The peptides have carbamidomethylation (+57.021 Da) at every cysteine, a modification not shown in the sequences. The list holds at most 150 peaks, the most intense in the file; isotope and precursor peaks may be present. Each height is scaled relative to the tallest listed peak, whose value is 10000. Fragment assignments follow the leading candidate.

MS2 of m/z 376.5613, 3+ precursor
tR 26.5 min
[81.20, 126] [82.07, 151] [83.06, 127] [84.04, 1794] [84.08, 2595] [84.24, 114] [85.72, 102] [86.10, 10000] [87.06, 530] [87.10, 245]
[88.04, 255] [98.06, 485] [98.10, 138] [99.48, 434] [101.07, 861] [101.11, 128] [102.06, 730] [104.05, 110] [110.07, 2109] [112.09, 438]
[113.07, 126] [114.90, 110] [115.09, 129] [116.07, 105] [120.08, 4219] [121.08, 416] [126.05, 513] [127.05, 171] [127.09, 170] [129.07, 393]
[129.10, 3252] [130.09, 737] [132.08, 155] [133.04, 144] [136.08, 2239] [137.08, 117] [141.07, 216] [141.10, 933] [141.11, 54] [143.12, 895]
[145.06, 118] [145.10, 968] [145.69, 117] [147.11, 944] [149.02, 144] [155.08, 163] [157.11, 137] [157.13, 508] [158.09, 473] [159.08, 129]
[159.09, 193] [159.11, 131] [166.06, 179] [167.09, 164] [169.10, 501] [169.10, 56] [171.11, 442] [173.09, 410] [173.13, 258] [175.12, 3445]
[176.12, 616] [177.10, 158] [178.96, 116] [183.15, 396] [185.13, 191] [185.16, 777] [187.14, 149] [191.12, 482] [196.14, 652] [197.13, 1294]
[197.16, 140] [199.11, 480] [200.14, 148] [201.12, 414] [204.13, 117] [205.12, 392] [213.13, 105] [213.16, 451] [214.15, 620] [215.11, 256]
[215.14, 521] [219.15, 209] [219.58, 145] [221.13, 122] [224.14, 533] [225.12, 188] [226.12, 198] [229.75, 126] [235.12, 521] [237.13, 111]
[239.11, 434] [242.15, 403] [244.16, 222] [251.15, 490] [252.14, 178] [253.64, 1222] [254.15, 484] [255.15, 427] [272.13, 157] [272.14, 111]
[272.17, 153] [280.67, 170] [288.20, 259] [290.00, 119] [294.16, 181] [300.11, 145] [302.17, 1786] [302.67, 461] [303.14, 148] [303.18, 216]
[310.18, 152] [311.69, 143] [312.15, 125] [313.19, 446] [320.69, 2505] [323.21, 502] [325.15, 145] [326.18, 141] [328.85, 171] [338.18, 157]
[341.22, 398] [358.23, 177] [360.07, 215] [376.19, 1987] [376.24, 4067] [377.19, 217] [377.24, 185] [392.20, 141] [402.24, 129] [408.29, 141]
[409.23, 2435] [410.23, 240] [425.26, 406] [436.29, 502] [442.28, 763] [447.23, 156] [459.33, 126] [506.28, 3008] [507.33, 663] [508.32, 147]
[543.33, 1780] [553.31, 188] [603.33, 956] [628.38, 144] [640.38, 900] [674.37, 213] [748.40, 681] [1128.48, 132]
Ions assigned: 84.04 [imm(Q-NH3)], 86.10 [imm(L/I)], 87.10 [imm(L/I) iso1], 101.07 [a(1)], 110.07 [imm(H)], 112.09 [imm(R-NH3)], 141.10 [internal AP-CO], 157.11 [y(1)-H2O], 157.13 [internal LA-CO], 158.09 [y(1)-NH3], 169.10 [internal AP], 175.12 [y(1)], 176.12 [y(1) iso1], 185.13 [internal LA], 185.16 [internal LV-CO], 205.12 [y(3)++], 213.16 [internal LV], 214.15 [a(2)], 224.14 [b(2)-H2O], 225.12 [b(2)-NH3], 235.12 [internal PH], 242.15 [b(2)], 253.64 [y(4)++], 254.15 [y(4)++ iso1], 302.17 [y(5)++], 302.67 [y(5)++ iso1], 303.18 [y(5)++ iso2], 323.21 [b(3)-H2O], 341.22 [b(3)], 392.20 [y(3)-NH3], 409.23 [y(3)], 410.23 [y(3) iso1], 436.29 [b(4)-H2O], 506.28 [y(4)], 507.33 [b(5)-H2O], 508.32 [b(5)-NH3], 603.33 [y(5)], 674.37 [y(6)]
Ranking: {"QLVLAPPPHR": 0.99}
Elemental formula: C52H86N16O12
Share of listed intensity explained: 44%
Cleavages seen: 7 of 9
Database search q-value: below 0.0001
Taxon: Phaeodactylum tricornutum
Residues the ladder does not order: Q1-L2, P8-H9

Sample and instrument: Derived from Phaeodactylum tricornutum. Conditions of this sample: material: cells. Protein cleavage by trypsin. Acquisition instrument: Q Exactive Plus.